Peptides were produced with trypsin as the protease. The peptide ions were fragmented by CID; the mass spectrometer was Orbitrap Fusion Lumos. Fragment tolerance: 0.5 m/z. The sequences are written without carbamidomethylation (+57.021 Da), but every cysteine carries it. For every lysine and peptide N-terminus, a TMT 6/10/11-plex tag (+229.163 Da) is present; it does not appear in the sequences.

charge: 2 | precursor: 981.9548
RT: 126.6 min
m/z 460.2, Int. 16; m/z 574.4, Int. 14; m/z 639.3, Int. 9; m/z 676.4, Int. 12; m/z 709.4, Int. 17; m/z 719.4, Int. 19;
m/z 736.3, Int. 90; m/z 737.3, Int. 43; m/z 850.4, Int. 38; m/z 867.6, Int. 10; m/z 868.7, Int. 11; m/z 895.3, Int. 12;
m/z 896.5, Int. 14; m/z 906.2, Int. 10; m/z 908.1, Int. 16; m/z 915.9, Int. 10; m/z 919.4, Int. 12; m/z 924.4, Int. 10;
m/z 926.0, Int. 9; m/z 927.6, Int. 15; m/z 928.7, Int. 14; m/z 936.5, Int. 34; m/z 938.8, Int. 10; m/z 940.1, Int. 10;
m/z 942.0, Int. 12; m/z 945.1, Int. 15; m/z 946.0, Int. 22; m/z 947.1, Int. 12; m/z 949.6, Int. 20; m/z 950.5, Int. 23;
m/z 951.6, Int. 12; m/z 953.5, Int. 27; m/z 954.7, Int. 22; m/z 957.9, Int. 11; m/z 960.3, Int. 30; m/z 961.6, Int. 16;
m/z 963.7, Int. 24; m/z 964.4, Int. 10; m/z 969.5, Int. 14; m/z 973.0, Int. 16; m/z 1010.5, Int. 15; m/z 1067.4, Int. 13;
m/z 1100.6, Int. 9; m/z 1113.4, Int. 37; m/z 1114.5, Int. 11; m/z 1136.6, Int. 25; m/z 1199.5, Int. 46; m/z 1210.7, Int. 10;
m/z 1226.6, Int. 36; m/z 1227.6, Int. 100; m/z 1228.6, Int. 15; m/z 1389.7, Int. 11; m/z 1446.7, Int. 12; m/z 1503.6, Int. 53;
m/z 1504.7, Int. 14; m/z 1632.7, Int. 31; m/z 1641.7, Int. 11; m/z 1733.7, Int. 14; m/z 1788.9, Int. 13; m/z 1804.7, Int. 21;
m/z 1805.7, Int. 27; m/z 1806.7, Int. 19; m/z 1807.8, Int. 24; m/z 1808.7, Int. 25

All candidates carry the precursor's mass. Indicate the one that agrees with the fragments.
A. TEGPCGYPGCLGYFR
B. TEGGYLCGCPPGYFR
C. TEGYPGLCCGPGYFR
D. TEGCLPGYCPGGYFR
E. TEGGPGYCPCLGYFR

Candidate B, TEGGYLCGCPPGYFR.

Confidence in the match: very high, 99%
Annotation:
639.3	y5
736.3	y6
896.5	y7
953.5	y8
1113.4	y9
1226.6	y10
1389.7	y11
1446.7	y12
1503.6	y13
1632.7	y14
460.2	b2
574.4	b4
850.4	b6
1010.5	b7
1067.4	b8
1227.6	b9
1641.7	b13
1788.9	b14
709.4	a5
1199.5	a9
719.4	b5-18 or y6-17
973.0	precursor-18(2+)
1114.5	y9 iso1
1228.6	b9 iso1
1504.7	y13 iso1